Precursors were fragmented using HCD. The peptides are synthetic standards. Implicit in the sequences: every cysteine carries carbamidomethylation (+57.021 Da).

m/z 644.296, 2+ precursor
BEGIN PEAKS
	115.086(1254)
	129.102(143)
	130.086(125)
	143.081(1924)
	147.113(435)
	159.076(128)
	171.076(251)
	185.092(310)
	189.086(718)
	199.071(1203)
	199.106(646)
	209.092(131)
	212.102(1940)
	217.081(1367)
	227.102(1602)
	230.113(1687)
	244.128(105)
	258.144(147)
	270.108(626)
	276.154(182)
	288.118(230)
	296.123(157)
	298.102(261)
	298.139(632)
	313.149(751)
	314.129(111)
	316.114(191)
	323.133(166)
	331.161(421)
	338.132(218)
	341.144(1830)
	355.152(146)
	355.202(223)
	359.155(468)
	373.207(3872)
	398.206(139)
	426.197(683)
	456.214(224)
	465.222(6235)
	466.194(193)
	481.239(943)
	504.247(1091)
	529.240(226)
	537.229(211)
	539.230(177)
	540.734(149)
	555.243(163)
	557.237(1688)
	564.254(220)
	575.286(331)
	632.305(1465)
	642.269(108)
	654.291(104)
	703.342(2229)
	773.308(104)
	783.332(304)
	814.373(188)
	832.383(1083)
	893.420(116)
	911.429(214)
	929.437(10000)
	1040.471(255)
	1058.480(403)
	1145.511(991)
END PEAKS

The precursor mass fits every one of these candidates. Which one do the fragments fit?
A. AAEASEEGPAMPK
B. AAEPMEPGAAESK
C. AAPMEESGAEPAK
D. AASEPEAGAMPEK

Answer: D

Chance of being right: 99%
Labelled peaks:
115.086,a2
129.102,y1-H2O
130.086,y1-NH3
143.081,b2
147.113,y1
159.076,int(AS)
189.086,int(SE-CO)
199.071,int(SE-H2O)
199.106,int(EP-CO)
209.092,int(EP-H2O)
212.102,b3-H2O
217.081,int(SE)
227.102,int(EP)
230.113,b3
258.144,y2-H2O
270.108,int(ASE-H2O)
276.154,y2
288.118,int(ASE)
298.139,int(PEA)
331.161,a4
341.144,b4-H2O
359.155,b4
373.207,y3
426.197,int(PEAGA)
465.222,y9²⁺
504.247,y4
557.237,int(PEAGAM)
564.254,y11-H2O²⁺
575.286,y5
632.305,y6
703.342,y7
814.373,y8-H2O
832.383,y8
911.429,y9-H2O
929.437,y9
1040.471,y10-H2O
1058.480,y10
1145.511,y11